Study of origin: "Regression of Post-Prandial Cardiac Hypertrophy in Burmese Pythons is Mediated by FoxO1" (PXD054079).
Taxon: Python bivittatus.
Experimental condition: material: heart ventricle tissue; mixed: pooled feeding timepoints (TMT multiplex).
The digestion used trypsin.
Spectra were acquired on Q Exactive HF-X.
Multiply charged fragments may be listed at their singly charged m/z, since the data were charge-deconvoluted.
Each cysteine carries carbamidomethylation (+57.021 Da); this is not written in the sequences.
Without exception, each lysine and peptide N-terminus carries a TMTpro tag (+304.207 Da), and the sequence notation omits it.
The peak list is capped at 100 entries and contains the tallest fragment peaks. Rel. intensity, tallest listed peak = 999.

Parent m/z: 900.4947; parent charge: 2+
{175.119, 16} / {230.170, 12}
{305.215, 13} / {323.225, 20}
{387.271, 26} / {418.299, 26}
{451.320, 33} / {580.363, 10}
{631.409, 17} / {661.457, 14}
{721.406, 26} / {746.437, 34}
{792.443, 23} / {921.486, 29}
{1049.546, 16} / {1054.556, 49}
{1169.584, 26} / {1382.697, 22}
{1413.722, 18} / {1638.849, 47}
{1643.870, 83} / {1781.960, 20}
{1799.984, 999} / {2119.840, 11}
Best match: INVN(+0.98)EIFYDLVR
Confidence: more likely than not
Observed mass: 1798.975 Da
Fragment ions: precursor (1799.984), y8 (1054.556), b4 (746.437), y9 (1169.584), b1 (418.299), y3 (387.271), y11 (1382.697), b9 (1413.722), b3 (631.409), y1 (175.119), intact tag (305.215)